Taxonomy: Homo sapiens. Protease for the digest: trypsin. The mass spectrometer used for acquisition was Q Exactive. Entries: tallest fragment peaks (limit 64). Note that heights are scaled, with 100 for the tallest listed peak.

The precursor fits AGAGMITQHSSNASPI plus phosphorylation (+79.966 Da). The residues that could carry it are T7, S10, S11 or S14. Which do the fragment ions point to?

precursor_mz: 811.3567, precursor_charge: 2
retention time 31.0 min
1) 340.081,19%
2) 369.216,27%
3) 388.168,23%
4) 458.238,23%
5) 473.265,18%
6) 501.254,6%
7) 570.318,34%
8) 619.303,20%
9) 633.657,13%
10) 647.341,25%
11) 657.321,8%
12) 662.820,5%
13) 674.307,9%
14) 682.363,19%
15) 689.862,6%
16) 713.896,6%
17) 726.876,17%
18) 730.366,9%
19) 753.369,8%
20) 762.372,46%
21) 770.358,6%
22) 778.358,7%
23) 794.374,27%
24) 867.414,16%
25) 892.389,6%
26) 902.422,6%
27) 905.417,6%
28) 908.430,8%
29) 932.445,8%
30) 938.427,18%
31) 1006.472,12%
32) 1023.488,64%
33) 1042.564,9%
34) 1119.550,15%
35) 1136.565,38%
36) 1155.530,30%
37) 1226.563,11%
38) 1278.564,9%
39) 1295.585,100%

ion(s): b12 at 1155.530 and b13 at 1226.563 | fits: S14 | does not fit: S11. The modification must be on S14, not on S10, to fit b12 at 1155.530 and b13 at 1226.563. Evidence: b9 at 867.414, b12 at 1155.530 and b13 at 1226.563. Fits S14. Does not fit T7. Modification site S14, peptide AGAGMITQHSSNAS[+79.9663]PI.

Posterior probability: 0.99
Identified fragments: 369.216 y4-H3PO4, 388.168 b5, 501.254 b6, 657.321 y7-H3PO4, 662.820 y13-H3PO4²⁺, 674.307 y12-H2O²⁺, 730.366 b8, 762.372 precursor-H3PO4²⁺, 794.374 y8-H3PO4, 867.414 b9, 1023.488 b11-H2O, 1136.565 y11-H3PO4, 1155.530 b12, 1226.563 b13, 1295.585 b14-H3PO4